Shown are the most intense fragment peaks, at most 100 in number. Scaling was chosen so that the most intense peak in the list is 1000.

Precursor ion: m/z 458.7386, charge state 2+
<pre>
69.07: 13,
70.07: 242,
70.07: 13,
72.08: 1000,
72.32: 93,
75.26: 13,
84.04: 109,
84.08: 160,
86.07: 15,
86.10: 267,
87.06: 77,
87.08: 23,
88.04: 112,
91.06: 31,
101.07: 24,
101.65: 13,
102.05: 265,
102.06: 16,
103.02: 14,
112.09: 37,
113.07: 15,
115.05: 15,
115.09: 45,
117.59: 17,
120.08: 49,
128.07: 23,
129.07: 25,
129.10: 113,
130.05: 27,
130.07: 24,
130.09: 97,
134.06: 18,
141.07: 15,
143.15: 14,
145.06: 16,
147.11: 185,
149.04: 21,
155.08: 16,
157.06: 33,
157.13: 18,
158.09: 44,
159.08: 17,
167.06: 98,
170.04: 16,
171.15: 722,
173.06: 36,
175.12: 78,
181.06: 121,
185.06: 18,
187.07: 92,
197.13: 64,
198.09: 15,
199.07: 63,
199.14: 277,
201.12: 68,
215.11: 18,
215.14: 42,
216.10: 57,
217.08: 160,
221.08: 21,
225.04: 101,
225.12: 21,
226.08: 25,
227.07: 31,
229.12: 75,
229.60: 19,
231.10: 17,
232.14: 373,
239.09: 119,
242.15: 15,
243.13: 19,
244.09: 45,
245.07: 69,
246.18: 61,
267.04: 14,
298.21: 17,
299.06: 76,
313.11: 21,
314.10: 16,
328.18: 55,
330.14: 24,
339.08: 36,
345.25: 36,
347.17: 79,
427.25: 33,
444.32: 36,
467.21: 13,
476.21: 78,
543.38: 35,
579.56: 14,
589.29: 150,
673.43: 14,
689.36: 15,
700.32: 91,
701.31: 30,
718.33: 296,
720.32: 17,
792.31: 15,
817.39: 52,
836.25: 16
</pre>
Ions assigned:
72.08	Imm-V
84.04	Imm-E-H2O
86.10	Imm-L/I
88.04	Imm-D
102.05	Imm-E
112.09	Imm-R-NH3
145.06	DG-CO internal
158.09	y1-NH3
171.15	a2
173.06	DG internal
175.12	y1
199.14	b2
201.12	VE-CO internal
215.11	y2-NH3
215.14	EI-CO internal
217.08	ED-CO internal
225.12	EI-H2O internal
227.07	ED-H2O internal
229.12	VE internal
229.60	y4-H2O²⁺
232.14	y2
243.13	EI internal
245.07	ED internal
328.18	b3
330.14	y3-NH3
347.17	y3
476.21	y4
589.29	y5
700.32	y6-H2O
701.31	y6-NH3
718.33	y6
Putative peptide: VVEIEDGR (99%)
Mods: none
Molecular formula: C38H65N11O15
Precursor error: -3.8 ppm
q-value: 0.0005
Taxon: Nitrospira moscoviensis

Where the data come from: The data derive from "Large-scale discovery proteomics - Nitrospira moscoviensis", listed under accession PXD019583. The material is from Nitrospira moscoviensis. Sample conditions: run type: fraction series; strain: M-1; genome: NZ_CP011801.1; material: cells; medium: NOB mineral salts medium with nitrite; setting: membrane bioreactor, steady state; extract: soluble protein fraction, high pH reversed-phase fractionated; fraction: high pH fraction 1. The digesting enzyme was trypsin. Instrument: Q Exactive.